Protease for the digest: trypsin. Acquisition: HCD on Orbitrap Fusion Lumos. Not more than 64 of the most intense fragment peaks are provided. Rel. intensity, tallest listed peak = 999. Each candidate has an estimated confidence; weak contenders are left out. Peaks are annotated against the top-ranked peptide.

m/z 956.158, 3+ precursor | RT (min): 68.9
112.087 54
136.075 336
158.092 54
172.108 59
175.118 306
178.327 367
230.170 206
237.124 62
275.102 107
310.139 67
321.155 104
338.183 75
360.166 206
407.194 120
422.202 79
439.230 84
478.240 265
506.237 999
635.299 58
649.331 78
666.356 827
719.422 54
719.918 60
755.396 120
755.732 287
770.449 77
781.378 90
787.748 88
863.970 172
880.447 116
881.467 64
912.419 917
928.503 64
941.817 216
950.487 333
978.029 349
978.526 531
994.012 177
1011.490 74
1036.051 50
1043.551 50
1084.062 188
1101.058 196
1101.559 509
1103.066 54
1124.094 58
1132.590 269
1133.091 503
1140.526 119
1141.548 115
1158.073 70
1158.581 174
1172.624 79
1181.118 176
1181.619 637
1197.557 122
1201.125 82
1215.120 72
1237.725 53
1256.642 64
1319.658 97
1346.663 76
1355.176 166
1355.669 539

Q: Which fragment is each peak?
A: 506.237 is b4+, 912.419 is b8+, 666.356 is y5+, 978.526 is y15++ isotope, 1101.559 is b18++ isotope, 1133.091 is y18++ isotope, 978.029 is y15++, 136.075 is immonium Y, 950.487 is prec-NH3+++, 175.118 is y1+, 1132.590 is y18++, 478.240 is a4+, 230.170 is whole tag, 1101.058 is b18++, 1084.062 is y17++, 994.012 is b16++, 1181.118 is y19++, 1158.581 is b19++ isotope, 863.970 is y13++, 1197.557 is b11+, 407.194 is internal PPPD, 1140.526 is b10+, 880.447 is y7+, 275.102 is b2-H2O+, 321.155 is y2-NH3+, 781.378 is y6+, 439.230 is y3+, 422.202 is y3-NH3+, 1172.624 is y19-NH3++, 649.331 is y5-NH3+, 1346.663 is b22++, 338.183 is y2+, 1011.490 is b9+, 1158.073 is b19++, 310.139 is internal PPD, 1256.642 is b21-NH3++, 928.503 is y14++, 719.918 is y10++ isotope, 1124.094 is y18-NH3++, 635.299 is internal PPPDVE, 112.087 is immonium R-NH3, 719.422 is y10++, 158.092 is y1-NH3+, 1237.725 is y8+, 1043.551 is b17++

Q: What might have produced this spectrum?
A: [Acetyl]-SYGRPPPDVEGMTSLK[TMT6plex]VDNLTYR
Confidence in the match: confident, 99%